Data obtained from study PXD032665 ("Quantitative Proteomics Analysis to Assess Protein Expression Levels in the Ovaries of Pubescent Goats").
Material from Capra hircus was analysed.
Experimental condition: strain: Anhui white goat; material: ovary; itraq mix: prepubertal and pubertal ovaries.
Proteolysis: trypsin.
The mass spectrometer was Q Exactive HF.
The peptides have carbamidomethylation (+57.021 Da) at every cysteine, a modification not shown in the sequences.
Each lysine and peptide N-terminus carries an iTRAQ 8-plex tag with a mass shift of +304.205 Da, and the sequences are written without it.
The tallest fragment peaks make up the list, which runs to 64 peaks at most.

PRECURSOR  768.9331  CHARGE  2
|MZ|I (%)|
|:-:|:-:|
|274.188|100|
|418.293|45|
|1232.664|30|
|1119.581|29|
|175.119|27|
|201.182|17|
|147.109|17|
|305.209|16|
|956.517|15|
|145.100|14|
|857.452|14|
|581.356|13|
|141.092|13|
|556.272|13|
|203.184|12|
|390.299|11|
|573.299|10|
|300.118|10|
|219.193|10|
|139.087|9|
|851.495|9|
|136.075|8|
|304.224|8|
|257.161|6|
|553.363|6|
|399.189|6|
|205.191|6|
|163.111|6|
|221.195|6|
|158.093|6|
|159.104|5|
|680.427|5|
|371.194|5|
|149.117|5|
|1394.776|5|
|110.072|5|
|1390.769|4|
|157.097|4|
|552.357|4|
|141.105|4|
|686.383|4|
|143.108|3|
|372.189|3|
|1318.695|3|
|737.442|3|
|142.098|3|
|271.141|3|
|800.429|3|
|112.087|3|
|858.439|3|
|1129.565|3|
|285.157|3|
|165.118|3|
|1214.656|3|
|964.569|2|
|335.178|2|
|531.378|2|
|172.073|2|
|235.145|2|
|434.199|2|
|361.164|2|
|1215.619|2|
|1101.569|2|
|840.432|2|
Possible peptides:
- IYVGNLPSDVR	confident, 99%
Chemical formula: C62[13C]7H113N18[15N]O20
Bonds covered: 8 of 10
Order not shown by the fragments: P7-D9
Labelled peaks:
| m/z | ion |
|---|---|
| 112.09 | immonium R-NH3 |
| 136.08 | immonium Y |
| 157.10 | internal VG |
| 158.09 | y(1)-NH3 |
| 172.07 | internal GN |
| 175.12 | y(1) |
| 257.16 | y(2)-NH3 |
| 271.14 | internal VGN |
| 274.19 | y(2) |
| 285.16 | internal GNL |
| 300.12 | internal PSD |
| 335.18 | y(6)-NH3++ |
| 372.19 | y(3)-NH3 |
| 390.30 | a(1) |
| 399.19 | internal PSDV |
| 418.29 | b(1) |
| 553.36 | a(2) |
| 556.27 | y(5)-NH3 |
| 573.30 | y(5) |
| 581.36 | b(2) |
| 680.43 | b(3) |
| 686.38 | y(6) |
| 737.44 | b(4) |
| 800.43 | y(7) |
| 840.43 | y(8)-NH3 |
| 851.50 | b(5) |
| 857.45 | y(8) |
| 956.52 | y(9) |
| 964.57 | b(6) |
| 1101.57 | y(10)-H2O |
| 1119.58 | y(10) |